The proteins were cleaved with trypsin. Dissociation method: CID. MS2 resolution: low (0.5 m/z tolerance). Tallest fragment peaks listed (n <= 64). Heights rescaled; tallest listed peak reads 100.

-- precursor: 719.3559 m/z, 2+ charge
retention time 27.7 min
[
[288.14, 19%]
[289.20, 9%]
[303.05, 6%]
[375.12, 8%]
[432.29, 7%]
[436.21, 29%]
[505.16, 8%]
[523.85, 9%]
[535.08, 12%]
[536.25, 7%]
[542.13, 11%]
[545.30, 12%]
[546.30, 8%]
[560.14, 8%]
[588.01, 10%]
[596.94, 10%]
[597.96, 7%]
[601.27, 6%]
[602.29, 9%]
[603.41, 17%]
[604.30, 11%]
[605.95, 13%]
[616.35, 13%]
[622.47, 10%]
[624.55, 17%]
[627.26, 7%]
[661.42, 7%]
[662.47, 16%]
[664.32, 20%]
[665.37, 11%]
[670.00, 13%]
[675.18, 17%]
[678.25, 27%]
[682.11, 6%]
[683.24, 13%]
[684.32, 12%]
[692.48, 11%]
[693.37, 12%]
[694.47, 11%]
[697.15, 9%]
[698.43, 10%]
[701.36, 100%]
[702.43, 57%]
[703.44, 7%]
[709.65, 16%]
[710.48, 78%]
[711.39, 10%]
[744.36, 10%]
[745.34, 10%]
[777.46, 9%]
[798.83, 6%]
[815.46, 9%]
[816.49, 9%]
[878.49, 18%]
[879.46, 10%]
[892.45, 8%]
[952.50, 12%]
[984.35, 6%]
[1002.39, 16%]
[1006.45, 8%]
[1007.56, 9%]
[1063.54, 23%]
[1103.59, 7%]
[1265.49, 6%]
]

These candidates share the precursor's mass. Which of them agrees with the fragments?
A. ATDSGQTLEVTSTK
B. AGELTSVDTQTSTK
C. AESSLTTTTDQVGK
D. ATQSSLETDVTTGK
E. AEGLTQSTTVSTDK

A, peptide ATDSGQTLEVTSTK. A count of matched b and y ions gives 16 for A, 6 for B, 8 for C, 4 for D and 1 for E.

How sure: very strong, 99%
Peaks accounted for: b(3) (288.14), b(4) (375.12), b(5) (432.29), y(4) (436.21), b(6)-H2O (542.13), b(6) (560.14), b(7) (661.42), y(6) (664.32), y(6) isotope (665.37), prec-H2O^2 (710.48), y(7) (777.46), y(8) (878.49), y(8) isotope (879.46), b(10)-H2O (984.35), b(10) (1002.39), y(9) (1006.45), y(10) (1063.54), b(11) (1103.59), y(12) (1265.49)